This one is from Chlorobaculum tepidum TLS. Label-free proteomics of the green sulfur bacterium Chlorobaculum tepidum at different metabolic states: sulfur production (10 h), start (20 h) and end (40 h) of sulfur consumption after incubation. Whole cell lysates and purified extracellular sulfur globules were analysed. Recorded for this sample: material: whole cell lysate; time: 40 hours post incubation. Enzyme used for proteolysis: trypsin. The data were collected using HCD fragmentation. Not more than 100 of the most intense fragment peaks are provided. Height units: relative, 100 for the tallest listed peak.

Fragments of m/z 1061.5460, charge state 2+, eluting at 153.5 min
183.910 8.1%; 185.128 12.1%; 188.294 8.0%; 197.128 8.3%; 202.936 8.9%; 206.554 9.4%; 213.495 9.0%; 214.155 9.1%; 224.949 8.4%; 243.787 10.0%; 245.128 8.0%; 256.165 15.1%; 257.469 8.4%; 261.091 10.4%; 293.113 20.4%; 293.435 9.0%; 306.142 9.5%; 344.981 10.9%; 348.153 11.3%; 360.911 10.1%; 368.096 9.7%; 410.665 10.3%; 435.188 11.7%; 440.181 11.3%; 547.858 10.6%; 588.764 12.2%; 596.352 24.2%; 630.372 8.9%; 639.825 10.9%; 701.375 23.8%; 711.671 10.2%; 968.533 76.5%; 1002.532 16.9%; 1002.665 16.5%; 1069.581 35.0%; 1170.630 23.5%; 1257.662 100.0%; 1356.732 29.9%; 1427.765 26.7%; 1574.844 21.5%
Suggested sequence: LAAYEFAVSTTPGLPVMQAR - probable
Modified residues: none; Formula: C96H152N24O28S; Mass error: -7.3 ppm; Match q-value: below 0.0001; Measured neutral mass: 2121.077 Da
What each peak is: 185.128 = b2, 197.128 = internal PV, 256.165 = b3, 293.113 = internal YE, 306.142 = internal AAY, 348.153 = internal EFA, 435.188 = internal AAYE, 440.181 = internal YEF, 701.375 = y6, 968.533 = y9, 1069.581 = y10, 1170.630 = y11, 1257.662 = y12, 1356.732 = y13, 1427.765 = y14, 1574.844 = y15